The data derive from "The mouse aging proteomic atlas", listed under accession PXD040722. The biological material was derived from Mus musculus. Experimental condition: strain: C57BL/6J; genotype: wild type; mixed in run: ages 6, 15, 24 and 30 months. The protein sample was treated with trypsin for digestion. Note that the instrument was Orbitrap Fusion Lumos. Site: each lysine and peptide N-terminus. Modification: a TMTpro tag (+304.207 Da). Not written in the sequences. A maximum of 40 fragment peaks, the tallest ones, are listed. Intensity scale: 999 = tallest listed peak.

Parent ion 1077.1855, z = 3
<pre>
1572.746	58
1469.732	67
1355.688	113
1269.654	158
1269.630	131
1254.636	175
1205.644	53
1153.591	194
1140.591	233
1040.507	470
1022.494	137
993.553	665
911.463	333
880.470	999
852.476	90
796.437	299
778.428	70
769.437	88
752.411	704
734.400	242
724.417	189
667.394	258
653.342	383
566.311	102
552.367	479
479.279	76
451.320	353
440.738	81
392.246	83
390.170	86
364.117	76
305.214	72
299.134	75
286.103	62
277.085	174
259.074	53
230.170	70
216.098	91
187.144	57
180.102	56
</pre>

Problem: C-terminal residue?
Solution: K, lysine.

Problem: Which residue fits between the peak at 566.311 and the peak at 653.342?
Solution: The interval measures 87.031 and matches serine (S), residue mass 87.032.

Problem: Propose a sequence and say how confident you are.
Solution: SSSSVQLM[Oxidation]ESSESTNTTIEDEDTK (firm)

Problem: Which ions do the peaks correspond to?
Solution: y1 = 451.32, y2 = 552.37, y3 = 667.39, y4 = 796.44, y5 = 911.46, y6 = 1040.51, y7 = 1153.59, y8 = 1254.64, y9 = 1355.69, y10 = 1469.73, b1 = 392.25, b2 = 479.28, b3 = 566.31, b4 = 653.34, b5 = 752.41, b6 = 880.47, b7 = 993.55, b8 = 1140.59, b9 = 1269.63, b12 = 1572.75, y4-H2O = 778.43, y6-H2O = 1022.49, b5-H2O = 734.40, a5 = 724.42, a6 = 852.48, int TN = 216.10, int M[Oxidation]E-H2O = 259.07, int M[Oxidation]E = 277.09, int M[Oxidation]ES = 364.12, int LM[Oxidation]E = 390.17, cleaved tag = 305.21

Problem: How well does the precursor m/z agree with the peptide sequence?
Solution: Calculated m/z: 1077.1848; error: +0.7 ppm.